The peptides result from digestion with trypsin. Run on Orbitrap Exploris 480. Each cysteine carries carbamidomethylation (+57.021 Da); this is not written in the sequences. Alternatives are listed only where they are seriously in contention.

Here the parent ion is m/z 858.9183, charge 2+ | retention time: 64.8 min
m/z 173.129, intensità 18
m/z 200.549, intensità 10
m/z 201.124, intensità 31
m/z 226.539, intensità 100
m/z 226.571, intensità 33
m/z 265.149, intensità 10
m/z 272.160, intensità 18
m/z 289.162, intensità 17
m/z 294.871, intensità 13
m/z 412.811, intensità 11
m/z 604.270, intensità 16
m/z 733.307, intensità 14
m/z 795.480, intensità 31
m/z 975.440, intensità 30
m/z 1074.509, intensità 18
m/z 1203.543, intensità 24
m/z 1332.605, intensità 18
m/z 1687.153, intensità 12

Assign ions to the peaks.
289.16 -> y2+ +NR; 604.27 -> y5+ +EAD; 733.31 -> y6+ +E; 975.44 -> y8+ +EL; 1074.51 -> y9+ +V; 1203.54 -> y10+ +E; 1332.61 -> y11+ +E; 201.12 -> b2+ +SI; 272.16 -> b3+ +A; 173.13 -> a2+

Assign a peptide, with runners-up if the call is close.
  SIALEEVELEEADNR (high)